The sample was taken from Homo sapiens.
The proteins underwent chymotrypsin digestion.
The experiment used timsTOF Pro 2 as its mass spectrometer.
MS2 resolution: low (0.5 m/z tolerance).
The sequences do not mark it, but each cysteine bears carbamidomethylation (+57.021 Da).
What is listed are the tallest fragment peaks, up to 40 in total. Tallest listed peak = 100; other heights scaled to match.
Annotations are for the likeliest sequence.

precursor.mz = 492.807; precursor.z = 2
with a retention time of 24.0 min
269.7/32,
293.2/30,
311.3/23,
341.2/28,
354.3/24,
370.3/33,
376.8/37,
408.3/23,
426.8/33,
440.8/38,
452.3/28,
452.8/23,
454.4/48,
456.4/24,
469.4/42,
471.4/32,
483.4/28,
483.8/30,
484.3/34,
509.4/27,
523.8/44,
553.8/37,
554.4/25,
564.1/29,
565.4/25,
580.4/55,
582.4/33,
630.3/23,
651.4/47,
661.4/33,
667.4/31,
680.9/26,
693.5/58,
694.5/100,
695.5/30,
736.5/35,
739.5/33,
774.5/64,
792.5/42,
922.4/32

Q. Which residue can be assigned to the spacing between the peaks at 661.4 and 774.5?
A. Gap 113.1: leucine or isoleucine (L/I), residue mass 113.1.

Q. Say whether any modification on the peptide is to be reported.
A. None to report.

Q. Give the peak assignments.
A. b4 = 452.3 | p-H2O++ = 483.8 | b5 = 580.4 | y6 = 661.4 | b6 = 693.5 | y7 = 774.5 | b7 = 792.5

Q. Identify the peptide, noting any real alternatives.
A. PILKQLVSS
How sure: 99%
Other possibilities: none

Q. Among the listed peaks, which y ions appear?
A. y6 and y7.

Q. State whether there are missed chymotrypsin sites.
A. The enzyme failed to cut after L3 and L6, giving a count of 2.

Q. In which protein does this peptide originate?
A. Cdc42 effector protein 4 (CDC42EP4, Q9H3Q1), residues 2 to 10.